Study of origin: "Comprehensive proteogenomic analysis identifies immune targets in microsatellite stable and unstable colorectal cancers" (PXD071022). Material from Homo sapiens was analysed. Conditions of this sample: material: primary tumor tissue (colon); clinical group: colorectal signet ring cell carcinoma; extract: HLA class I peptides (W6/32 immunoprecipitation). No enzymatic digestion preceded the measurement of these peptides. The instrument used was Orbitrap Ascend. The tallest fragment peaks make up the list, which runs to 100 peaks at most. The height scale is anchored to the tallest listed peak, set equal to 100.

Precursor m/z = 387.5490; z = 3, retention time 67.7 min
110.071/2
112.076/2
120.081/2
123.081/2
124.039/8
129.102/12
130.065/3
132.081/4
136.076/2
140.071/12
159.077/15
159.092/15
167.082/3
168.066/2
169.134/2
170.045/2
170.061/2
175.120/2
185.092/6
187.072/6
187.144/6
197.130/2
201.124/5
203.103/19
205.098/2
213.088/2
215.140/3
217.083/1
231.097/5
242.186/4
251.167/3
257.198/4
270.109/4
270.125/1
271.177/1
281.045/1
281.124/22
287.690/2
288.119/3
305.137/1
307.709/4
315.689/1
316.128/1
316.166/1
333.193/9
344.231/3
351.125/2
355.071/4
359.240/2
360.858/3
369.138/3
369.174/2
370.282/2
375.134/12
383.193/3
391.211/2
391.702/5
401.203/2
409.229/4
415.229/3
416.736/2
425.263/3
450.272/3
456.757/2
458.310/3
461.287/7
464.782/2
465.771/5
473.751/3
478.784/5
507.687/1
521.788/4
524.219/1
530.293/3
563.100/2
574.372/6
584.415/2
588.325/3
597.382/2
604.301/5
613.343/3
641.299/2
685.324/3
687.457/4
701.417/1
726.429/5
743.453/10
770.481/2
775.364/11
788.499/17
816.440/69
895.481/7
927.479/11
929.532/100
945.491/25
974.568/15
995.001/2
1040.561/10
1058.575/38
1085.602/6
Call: GEGETLLKKW (0.99)
Modified residues: none
Molecular formula: C53H85N13O16
Bond coverage: 7 of 9
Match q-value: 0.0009
Protein match: Leucine-rich repeat serine/threonine-protein kinase 2 (LRRK2, Q5S007)
Protein positions: 1802-1811
Neutral mass: 1159.625 Da
Interpreted peaks: 159.077 = a2; 159.092 = immonium W; 187.072 = b2; 205.098 = y1; 287.690 = y4++; 316.166 = y2-NH3; 333.193 = y2; 344.231 = y5++; 450.272 = y7-H2O++; 461.287 = y3; 574.372 = y4; 687.457 = y5; 788.499 = y6; 974.568 = y8; 1085.602 = y9-H2O